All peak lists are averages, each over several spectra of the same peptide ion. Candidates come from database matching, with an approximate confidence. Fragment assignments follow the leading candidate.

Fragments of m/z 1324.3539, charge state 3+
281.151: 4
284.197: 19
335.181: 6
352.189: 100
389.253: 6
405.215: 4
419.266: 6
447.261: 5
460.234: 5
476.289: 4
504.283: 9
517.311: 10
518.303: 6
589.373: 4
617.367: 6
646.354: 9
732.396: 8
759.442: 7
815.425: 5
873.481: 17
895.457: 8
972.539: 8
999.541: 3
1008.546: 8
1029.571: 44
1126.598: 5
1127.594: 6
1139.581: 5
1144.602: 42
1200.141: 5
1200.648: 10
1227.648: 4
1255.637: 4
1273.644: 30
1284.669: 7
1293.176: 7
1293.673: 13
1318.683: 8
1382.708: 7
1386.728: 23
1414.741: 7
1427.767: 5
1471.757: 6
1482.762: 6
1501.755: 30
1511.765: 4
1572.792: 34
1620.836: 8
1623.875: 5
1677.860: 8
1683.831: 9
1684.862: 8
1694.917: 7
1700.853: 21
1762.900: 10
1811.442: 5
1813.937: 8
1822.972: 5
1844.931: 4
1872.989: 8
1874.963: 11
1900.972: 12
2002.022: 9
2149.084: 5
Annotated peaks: 389.253 y3 +TIR, 517.311 y4 +Q, 646.354 y5 +E, 759.442 y6 +L, 873.481 y7 +N, 1029.571 y9 +GV, 1144.602 y10 +N(+0.98), 1273.644 y11 +E, 1386.728 y12 +L, 1501.755 y13 +D, 1572.792 y14 +A, 1700.853 y15 +Q, 1813.937 y16 +L, 1900.972 y17 +S, 2002.022 y18 +T, 2149.084 y19 +F, 1677.860 y29++, 1762.900 y31++ +GI, 284.197 b3 +VAL, 447.261 b4 +Y, 504.283 b5 +G, 617.367 b6 +I, 732.396 b7 +D, 895.457 b8 +Y, 1008.546 b9 +L, 1139.581 b10 +M, 1382.708 b12 +KD, 1623.875 b14 +KL, 1694.917 b15 +A, 1822.972 b16 +Q, 1200.141 b21++, 1293.176 b23++ +AD, 1471.757 b26++ +LEN(+0.98), 1126.598 y10-H2O, 1255.637 y11-H2O, 1683.831 y15-NH3, 1284.669 b23-NH3++, 419.266 a4, 476.289 a5, 589.373 a6, 1318.683 parent-NH3+++, 405.215 int ALYG, 1127.594 y10-H2O 13C, 1200.648 b21++ 13C, 1293.673 b23++ 13C, 1684.862 y15-NH3 13C
Putative IDs:
- VALYGIDYLMKDKLAQFTSLQADLEN(+0.98)GVNLEQTIR, 99%
Molecular formula: C177H284N44O57S | Monoisotopic mass: 3970.0398 Da | Intensity explained: 72% | Protein match: Formate acetyltransferase 1 (pflB, P09373) | Taxon: Escherichia coli | Order taken from the database: V1-L3, K11-D12, K13-L14, G27-V28, T33-R35

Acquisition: Organism(s): Escherichia coli. Precursor fragmentation: HCD.